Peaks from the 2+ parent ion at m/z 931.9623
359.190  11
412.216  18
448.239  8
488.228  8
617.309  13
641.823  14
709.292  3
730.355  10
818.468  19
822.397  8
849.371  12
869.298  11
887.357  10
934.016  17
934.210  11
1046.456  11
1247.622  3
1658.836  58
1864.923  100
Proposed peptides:
- GFPADKNAEDKELAETK, high, 90%
Modifications: none | Monoisotopic mass: 1861.9058 Da | Error: +2.3 ppm | Matched intensity: 28% | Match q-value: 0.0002 | From protein: Calcineurin-like phosphoesterase (SAMN05444388_102505, A0A1M5JGP1) | Position in protein: 103-119 | Species: Flavobacterium johnsoniae | Stretches of unproven order: G1-F2, P3-K6, A8-D10, K11-L13, A14-K17
Assigned peaks: 448.239 (y4), 730.355 (b7), 818.468 (y7), 1247.622 (y11), 1658.836 (y15)

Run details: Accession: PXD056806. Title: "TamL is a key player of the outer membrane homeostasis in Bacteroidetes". Taxonomy: Flavobacterium johnsoniae. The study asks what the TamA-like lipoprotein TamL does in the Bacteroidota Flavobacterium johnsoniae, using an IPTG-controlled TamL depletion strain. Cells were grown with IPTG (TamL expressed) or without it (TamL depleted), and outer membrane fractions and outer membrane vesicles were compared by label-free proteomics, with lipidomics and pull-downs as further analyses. Sample conditions: medium: CYE medium. Enzyme used for proteolysis: trypsin. The measurements were made on timsTOF Pro.